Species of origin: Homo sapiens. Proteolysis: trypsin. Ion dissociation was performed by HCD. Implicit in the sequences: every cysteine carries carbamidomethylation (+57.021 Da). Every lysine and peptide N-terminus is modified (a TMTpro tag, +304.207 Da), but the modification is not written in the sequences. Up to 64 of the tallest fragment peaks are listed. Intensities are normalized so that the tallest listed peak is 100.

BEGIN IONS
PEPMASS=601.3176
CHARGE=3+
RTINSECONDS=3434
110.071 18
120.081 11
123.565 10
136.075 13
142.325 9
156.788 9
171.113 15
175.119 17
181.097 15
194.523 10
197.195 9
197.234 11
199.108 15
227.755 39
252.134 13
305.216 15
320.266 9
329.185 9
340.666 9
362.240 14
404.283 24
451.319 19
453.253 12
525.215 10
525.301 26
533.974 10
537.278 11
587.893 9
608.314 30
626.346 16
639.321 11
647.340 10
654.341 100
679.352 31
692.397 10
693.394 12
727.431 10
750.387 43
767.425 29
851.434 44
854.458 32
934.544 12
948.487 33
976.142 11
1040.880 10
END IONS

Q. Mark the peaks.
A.
175.119: y1
537.278: y4
608.314: y5
679.352: y6
750.387: y7
851.434: y8
948.487: y9
639.321: y12++
362.240: b1
525.301: b2
654.341: b3
767.425: b4
854.458: b5
626.346: a3
171.113: internal PT-CO
181.097: internal PT-H2O
199.108: internal PT
120.081: Imm-F
136.075: Imm-Y
305.216: tag ion

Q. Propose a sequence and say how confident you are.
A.
1. GYELSPTAAANFTR, probability 0.99

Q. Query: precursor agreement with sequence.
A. Since the calculated m/z is 601.3183, the error works out to -1.2 ppm.

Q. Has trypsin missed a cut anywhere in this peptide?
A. No, none.

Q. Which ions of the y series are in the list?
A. y1, y4, y5, y6, y7, y8, y9 and y12.

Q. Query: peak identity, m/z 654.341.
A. m/z 654.341 is b3: the first 3 residues (GYE), charge 1+.